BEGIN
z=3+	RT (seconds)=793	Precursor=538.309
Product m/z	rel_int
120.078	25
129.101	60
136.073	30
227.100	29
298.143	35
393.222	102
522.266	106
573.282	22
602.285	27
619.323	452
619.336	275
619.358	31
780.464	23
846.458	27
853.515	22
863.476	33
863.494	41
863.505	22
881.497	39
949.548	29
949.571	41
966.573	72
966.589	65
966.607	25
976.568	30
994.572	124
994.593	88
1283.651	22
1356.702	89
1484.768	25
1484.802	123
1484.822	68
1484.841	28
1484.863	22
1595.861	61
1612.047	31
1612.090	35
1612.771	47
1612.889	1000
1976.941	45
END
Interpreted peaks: {"y3": 393.22, "y4": 522.27, "y5": 619.32, "y11": 1356.70, "y12": 1484.80, "b2++": 129.10, "b6": 780.46, "b7": 881.50, "b8": 994.59, "y5-NH3": 602.29, "b7-H2O": 863.49, "b8-H2O": 976.57, "a8": 966.59, "prec": 1612.89, "internal PEA": 298.14, "immonium F": 120.08, "immonium Y": 136.07}
Proposed peptide: KKYRGFTIPEAFR (high, 99%)
Modified residues: none; Molecular formula: C76H117N21O18; Monoisotopic mass: 1611.8885 Da; Explained intensity: 67%; Protein match: Chloride intracellular channel protein 1 (CLIC1, O00299); Position in protein: 192-204; Order not fixed by the main ion series: Y3-F6, A11-R13

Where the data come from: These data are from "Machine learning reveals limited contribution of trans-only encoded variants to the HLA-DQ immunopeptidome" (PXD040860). The sample comes from Homo sapiens. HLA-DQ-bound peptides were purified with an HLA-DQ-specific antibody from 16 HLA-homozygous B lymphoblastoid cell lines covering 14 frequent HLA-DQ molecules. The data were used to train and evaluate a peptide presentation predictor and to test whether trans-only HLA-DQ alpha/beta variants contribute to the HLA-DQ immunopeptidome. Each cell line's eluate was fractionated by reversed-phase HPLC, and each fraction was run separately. Recorded for this sample: run type: fraction series; strain: IHW09061; material: HLA-homozygous B lymphoblastoid cells; medium: RPMI with 15% fetal bovine serum and sodium pyruvate; extract: HLA-DQ-bound peptides (SPVL3 antibody affinity eluate); fraction: RP-HPLC fraction 21. A protease was not used on the sample before the peptides were measured. MS/MS acquired on TripleTOF 5600.